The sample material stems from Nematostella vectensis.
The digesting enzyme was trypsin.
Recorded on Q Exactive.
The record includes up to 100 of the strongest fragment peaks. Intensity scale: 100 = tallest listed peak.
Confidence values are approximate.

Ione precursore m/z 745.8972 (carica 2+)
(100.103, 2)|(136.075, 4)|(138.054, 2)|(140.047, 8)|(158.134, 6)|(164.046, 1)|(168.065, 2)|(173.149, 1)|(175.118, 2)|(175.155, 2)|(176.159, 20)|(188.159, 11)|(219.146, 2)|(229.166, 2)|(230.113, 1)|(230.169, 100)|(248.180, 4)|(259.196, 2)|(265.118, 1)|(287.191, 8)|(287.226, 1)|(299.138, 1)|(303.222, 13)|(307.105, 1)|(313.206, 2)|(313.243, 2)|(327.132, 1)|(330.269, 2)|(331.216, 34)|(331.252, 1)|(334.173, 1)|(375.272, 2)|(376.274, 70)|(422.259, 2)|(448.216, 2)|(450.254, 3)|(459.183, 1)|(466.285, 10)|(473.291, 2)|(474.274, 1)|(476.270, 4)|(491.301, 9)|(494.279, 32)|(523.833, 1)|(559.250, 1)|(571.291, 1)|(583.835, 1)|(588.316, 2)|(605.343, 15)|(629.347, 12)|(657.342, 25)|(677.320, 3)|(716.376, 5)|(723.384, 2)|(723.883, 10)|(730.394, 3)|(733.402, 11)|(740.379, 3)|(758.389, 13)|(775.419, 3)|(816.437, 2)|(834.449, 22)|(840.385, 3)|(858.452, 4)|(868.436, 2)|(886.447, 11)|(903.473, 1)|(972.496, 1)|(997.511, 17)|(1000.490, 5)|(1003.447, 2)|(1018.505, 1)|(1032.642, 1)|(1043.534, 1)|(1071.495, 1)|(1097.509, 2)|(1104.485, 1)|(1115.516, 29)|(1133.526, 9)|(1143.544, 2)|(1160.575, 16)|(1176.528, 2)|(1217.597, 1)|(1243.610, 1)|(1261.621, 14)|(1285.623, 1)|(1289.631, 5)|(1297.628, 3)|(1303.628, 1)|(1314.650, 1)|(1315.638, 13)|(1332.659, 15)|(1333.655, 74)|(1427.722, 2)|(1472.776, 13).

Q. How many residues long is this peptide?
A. Residues: 8.

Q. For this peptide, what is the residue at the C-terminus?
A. K = lysine.

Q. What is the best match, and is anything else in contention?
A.
- (+229.16)-TYYTQNDK(+229.16), confident, 99%

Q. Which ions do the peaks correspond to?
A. {"immonium Y": 136.075, "internal TQ": 230.113, "whole tag": 230.169, "internal YT": 265.118, "internal YY-CO": 299.138, "a1": 303.222, "internal YY": 327.132, "b1": 331.216, "y1": 376.274, "internal TQND": 459.183, "a2": 466.285, "y2-H2O": 473.291, "y2-NH3": 474.274, "b2-H2O": 476.270, "y2": 491.301, "b2": 494.279, "y3-NH3": 588.316, "y3": 605.343, "a3": 629.347, "b3": 657.342, "y4-NH3": 716.376, "a4": 730.394, "y4": 733.402, "b4-H2O": 740.379, "b4": 758.389, "y5-H2O": 816.437, "y5": 834.449, "a5": 858.452, "b5-H2O": 868.436, "b5": 886.447, "a6": 972.496, "y6": 997.511, "b6": 1000.490, "b7-H2O": 1097.509, "b7": 1115.516, "y7-NH3": 1143.544, "y7": 1160.575}